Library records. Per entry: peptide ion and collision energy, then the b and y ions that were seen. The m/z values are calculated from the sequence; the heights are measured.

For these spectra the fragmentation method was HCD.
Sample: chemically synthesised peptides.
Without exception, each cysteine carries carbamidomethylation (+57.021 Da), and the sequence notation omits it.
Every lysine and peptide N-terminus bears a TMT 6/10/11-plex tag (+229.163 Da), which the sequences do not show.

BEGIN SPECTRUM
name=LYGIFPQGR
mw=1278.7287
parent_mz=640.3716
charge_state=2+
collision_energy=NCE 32
#M/Z;Relative intensity [%];label
175.119;31;y1
232.140;8;y2
343.254;80;b1
360.199;1;y3
457.252;30;y4
506.318;30;b2
563.339;31;b3
604.320;23;y5
676.423;82;b4
717.404;10;y6
774.426;46;y7
823.492;96;b5
937.489;100;y8
1048.603;11;b7
1105.624;14;b8
END SPECTRUM

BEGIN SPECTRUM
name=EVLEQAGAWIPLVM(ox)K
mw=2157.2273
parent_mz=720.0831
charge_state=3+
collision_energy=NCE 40
#M/Z;Relative intensity [%];label
262.159;2;y2^2
311.693;8;y3^2
359.213;35;b1
368.235;2;y4^2
376.276;52;y1
416.762;24;y5^2
458.281;48;b2
523.311;30;y2
571.365;79;b3
622.380;26;y3
700.408;76;b4
735.464;8;y4
828.466;61;b5
832.516;56;y5
899.504;32;b6
900.518;11;y14^2
945.600;3;y6
956.525;86;b7
1027.562;100;b8
1213.641;8;b9
END SPECTRUM

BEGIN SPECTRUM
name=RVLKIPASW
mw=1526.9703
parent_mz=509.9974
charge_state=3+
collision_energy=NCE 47
#M/Z;Relative intensity [%];label
193.639;34;b1^2
205.097;92;y1
292.129;58;y2
386.271;51;b1
478.344;100;b4^2
485.340;13;b2
534.887;33;b5^2
583.413;30;b6^2
598.424;86;b3
618.931;11;b7^2
END SPECTRUM

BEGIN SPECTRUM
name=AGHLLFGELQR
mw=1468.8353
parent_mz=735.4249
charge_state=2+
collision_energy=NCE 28
#M/Z;Relative intensity [%];label
175.119;55;y1
301.207;100;b1
303.178;5;y2
358.229;24;b2
361.232;6;b5^2
416.262;40;y3
434.766;4;b6^2
495.288;43;b3
527.798;26;b8^2
584.340;15;b9^2
585.325;9;y10^2
602.326;16;y5
608.372;50;b4
648.369;9;b10^2
721.456;42;b5
749.394;32;y6
862.478;31;y7
868.524;17;b6
925.546;5;b7
975.562;19;y8
1054.588;25;b8
1112.621;10;y9
1167.672;6;b9
1169.643;51;y10
1295.731;19;b10
END SPECTRUM